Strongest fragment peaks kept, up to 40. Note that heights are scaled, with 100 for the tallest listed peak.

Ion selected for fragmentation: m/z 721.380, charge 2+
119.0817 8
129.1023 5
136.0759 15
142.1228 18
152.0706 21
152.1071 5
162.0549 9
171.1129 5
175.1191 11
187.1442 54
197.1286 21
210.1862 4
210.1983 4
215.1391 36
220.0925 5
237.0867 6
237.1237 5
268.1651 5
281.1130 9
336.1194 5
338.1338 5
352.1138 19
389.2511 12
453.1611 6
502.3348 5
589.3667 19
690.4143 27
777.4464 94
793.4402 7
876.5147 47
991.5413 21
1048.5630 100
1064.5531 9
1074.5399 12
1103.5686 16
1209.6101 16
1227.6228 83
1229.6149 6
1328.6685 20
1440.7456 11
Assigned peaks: 175.12 [y1 +R], 1227.62 [y11], 215.14 [b2 +TL], 1209.61 [y11-H2O], 197.13 [b2-H2O], 187.14 [a2]
Likeliest peptide: TLM[Oxidation]HPSSLSPSLR
Match confidence: weak, 55%
Next best: other - weak, 45%

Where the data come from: The sample was prepared from Nitrososphaera viennensis EN76. Sample details: strain: EN76; material: membrane fraction; medium: freshwater medium with ammonium chloride and pyruvate; setting: continuous bioreactor culture; extract: n-dodecyl-beta-D-maltoside solubilised membrane proteins, gel bands. Enzymatic digestion was performed using trypsin. The measurements were made on Q Exactive HF. Fragment m/z values are singly charged equivalents where a charge could be assigned, and as recorded otherwise.